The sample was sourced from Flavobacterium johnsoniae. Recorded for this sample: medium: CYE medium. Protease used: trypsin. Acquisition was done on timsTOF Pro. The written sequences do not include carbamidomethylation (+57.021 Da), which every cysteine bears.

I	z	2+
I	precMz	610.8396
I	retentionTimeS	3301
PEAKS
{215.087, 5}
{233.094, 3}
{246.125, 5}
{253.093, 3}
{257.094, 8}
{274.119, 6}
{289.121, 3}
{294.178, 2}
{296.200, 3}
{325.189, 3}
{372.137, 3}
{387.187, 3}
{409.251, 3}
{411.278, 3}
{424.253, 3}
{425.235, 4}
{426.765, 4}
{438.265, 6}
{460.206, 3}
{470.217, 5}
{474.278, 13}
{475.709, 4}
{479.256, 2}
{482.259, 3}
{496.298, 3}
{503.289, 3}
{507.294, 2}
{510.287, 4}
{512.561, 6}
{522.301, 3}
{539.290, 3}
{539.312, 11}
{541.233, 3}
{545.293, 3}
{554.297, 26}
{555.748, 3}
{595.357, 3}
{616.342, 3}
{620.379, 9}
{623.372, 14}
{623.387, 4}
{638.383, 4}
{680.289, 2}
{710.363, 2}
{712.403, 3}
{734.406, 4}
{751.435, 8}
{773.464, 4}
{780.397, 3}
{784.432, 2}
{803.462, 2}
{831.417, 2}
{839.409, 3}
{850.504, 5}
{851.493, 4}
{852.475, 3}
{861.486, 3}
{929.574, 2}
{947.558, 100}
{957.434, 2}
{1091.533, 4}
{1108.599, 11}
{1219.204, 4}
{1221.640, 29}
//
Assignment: ICPVQITVYK
Confidence in the match: almost certain, 99%
Modified residues: only the fixed ones
Molecular formula: C56H93N13O15S
Monoisotopic mass: 1219.6635 Da
Mass error: +1.0 ppm
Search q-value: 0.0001
Source protein: Large ribosomal subunit protein uL11 (rplK, A5FIK2)
Protein positions: 53-62
Precursor neutral mass: 1219.665 Da
Explained peaks:
- a2, 246.125
- b2, 274.119
- internal PVQ, 325.189
- y3, 409.251
- y8++, 474.278
- y4, 510.287
- y9-H2O++, 545.293
- y9++, 554.297
- y5, 623.372
- internal PVQITV, 638.383
- y6-NH3, 734.406
- y6, 751.435
- y7, 850.504
- y8, 947.558